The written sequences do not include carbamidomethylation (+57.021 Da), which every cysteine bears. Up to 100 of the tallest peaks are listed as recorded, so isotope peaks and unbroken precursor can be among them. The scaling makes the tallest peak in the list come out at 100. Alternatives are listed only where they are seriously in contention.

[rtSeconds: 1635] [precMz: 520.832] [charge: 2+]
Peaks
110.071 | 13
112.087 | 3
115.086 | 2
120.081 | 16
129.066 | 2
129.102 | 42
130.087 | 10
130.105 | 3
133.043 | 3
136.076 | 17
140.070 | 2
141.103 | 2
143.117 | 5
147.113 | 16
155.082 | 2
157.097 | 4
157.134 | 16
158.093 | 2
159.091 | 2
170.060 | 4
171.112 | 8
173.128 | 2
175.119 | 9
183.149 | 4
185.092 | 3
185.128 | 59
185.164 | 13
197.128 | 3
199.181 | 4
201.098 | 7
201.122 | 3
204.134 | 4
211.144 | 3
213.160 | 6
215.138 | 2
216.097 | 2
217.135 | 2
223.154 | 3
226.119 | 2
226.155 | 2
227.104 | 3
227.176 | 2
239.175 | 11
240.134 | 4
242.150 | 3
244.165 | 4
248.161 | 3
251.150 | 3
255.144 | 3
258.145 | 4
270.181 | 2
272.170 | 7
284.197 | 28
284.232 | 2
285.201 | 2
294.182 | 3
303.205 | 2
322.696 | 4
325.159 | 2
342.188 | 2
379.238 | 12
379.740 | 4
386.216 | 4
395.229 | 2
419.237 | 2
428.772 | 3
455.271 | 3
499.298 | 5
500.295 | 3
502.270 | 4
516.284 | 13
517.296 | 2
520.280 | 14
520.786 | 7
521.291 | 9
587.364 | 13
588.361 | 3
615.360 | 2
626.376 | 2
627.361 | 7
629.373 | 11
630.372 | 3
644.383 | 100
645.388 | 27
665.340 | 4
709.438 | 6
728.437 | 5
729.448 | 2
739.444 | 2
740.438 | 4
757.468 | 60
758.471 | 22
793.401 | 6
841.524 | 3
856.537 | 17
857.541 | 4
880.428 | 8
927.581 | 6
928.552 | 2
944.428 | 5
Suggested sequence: LAVLGAGRVGK
Match confidence: high
Mods: none | Molecular formula: C46H85N15O12 | Theoretical neutral mass: 1039.6502 Da | Explained intensity: 64% | Backbone bonds with an ion: 8 of 10 | Stretches of unproven order: A6-R8
Ion assignments:
  147.113 y1+ +K
  204.134 y2+ +G
  303.205 y3+ +V
  587.364 y6+ +AGR
  294.182 y6++
  644.383 y7+ +G
  322.696 y7++
  757.468 y8+ +L
  379.238 y8++
  856.537 y9+ +V
  428.772 y9++
  927.581 y10+ +A
  185.128 b2+ +LA
  284.197 b3+ +V
  129.102 y1-H2O+
  130.087 y1-NH3+
  499.298 y5-NH3+
  627.361 y7-NH3+
  740.438 y8-NH3+
  157.134 a2+
  129.066 GA internal
  143.117 AV-CO internal
  157.097 VG internal
  171.112 AV internal
  185.164 VL-CO internal
  213.160 VL internal
  242.150 LGA internal
  270.181 VLG internal
  342.188 GAGR internal
  112.087 imm R-NH3
  130.105 y1-H2O+ 13C
  285.201 b3+ 13C
  379.740 y8++ 13C
  588.361 y6+ 13C
  645.388 y7+ 13C
  758.471 y8+ 13C
  857.541 y9+ 13C

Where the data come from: Conditions of this sample: run type: standard. The data were collected using HCD fragmentation. No biological sample was used; the peptides were synthesised.